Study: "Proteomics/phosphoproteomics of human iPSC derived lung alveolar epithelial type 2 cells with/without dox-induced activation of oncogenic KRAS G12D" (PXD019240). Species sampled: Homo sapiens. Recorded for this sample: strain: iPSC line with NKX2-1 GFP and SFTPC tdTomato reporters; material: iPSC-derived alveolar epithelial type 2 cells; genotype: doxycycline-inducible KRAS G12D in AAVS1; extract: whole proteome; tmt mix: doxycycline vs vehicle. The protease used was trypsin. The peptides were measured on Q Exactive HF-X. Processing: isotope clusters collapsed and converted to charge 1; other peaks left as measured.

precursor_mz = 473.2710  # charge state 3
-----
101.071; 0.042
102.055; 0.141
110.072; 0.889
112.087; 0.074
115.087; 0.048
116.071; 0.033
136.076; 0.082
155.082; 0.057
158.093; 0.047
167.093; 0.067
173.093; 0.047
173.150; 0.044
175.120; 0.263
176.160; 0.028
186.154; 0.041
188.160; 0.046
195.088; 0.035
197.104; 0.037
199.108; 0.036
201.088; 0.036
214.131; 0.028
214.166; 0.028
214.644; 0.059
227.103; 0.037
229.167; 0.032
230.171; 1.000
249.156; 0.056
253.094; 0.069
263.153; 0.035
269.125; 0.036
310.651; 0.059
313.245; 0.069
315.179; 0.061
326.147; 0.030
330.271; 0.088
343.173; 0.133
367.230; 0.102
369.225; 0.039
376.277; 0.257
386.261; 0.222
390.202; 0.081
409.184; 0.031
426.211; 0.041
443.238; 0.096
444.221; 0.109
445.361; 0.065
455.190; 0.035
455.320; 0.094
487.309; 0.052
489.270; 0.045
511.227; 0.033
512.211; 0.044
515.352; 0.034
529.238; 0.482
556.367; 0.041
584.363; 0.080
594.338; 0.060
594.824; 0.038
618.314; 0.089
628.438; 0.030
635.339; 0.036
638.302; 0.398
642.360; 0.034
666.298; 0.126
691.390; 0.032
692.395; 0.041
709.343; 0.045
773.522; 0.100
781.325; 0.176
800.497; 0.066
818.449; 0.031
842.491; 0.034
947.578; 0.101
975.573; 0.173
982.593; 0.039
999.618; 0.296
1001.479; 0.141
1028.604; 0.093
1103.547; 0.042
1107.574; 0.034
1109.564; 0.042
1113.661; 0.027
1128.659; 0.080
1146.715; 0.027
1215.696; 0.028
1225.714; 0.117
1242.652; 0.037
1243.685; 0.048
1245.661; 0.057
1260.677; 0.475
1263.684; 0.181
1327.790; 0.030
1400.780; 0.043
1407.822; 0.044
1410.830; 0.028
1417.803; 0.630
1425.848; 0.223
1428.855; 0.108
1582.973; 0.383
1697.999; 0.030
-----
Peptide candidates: {"(tmt)-C(cam)VEK(tmt)PGNR": "fairly confident"}
Formula: C54[13C]8H106N16[15N]2O17S; Precursor error: -0.1 ppm; Bond coverage: 5 of 7; Protein: Mitochondrial import inner membrane translocase subunit Tim8 B (TIMM8B, Q9Y5J9); Precursor neutral mass: 1416.791 Da; Order taken from the database: P5-N7
Annotation: 230.171 (tag ion), 1417.803 (precursor), 175.120 (y1), 975.573 (b4), 102.055 (E immonium), 947.578 (a4), 443.238 (y4), 1028.604 (y7), 618.314 (b3), 390.202 (b1), 112.087 (R-NH3 immonium), 800.497 (y5), 1243.685 (b7), 158.093 (y1-NH3), 489.270 (b2), 426.211 (y4-NH3), 1215.696 (a7)